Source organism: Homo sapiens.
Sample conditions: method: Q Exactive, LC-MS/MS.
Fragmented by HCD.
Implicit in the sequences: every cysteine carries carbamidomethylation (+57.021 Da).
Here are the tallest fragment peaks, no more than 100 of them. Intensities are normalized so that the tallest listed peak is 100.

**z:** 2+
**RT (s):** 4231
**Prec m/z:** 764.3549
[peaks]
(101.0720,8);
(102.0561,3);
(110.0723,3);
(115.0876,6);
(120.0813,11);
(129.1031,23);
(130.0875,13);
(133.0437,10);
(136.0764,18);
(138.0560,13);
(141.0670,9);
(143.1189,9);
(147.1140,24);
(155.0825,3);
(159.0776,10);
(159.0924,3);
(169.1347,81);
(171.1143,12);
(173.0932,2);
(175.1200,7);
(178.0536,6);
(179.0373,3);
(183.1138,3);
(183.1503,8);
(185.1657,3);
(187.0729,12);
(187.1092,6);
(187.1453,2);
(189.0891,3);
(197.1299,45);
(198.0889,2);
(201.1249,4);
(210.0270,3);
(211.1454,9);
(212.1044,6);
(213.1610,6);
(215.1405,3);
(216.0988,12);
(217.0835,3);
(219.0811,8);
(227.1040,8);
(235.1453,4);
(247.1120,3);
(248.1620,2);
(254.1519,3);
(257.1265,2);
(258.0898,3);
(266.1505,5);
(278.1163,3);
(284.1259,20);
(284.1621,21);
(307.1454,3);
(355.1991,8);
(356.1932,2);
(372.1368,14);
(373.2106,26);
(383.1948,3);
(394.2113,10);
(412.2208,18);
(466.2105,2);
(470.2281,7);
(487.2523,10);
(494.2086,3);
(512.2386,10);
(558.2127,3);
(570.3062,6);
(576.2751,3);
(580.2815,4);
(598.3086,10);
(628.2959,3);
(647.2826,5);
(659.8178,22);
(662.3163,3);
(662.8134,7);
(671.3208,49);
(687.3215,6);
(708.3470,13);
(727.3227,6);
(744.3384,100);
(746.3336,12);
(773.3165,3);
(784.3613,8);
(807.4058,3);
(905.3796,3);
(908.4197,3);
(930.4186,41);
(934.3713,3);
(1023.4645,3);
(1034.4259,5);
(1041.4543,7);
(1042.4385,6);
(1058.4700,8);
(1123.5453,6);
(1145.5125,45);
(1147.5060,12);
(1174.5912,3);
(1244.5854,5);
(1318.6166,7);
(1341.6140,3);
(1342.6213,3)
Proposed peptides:
- GEPVSQWPCNPEK | 0.99
Monoisotopic mass: 1526.6824 Da
Precursor mass error: +8.4 ppm
Intensity explained: 67%
Bond coverage: 10 of 12
Protein: Phosphoenolpyruvate carboxykinase [GTP], mitochondrial (PCK2, Q16822)
Taxon: Homo sapiens
Neutral mass: 1526.695 Da
Order not shown by the fragments: G1-E2, P11-E12
Annotation: 101.0720 Q immonium, 102.0561 E immonium, 129.1031 y1-H2O+, 130.0875 y1-NH3+, 133.0437 C(cam) immonium, 147.1140 y1+, 159.0776 a2+, 159.0924 W immonium, 169.1347 int. PV-CO, 187.0729 b2+, 187.1092 int. VS, 197.1299 int. PV, 198.0889 int. SQ-H2O, 212.1044 int. NP, 216.0988 int. SQ, 227.1040 int. EP, 266.1505 int. PVS-H2O, 284.1259 b3+, 284.1621 int. PVS, 355.1991 y3-H2O+, 372.1368 int. PCN, 373.2106 y3+, 383.1948 b4+, 412.2208 int. PVSQ, 470.2281 b5+, 487.2523 y4+, 558.2127 int. WPCN, 580.2815 b6-H2O+, 647.2826 y5+, 662.3163 y11-H2O++, 662.8134 y11-NH3++, 671.3208 y11++, 727.3227 y12-NH3++, 744.3384 y6+, 784.3613 b7+, 930.4186 y7+, 1041.4543 b9+, 1058.4700 y8+, 1145.5125 y9+, 1244.5854 y10+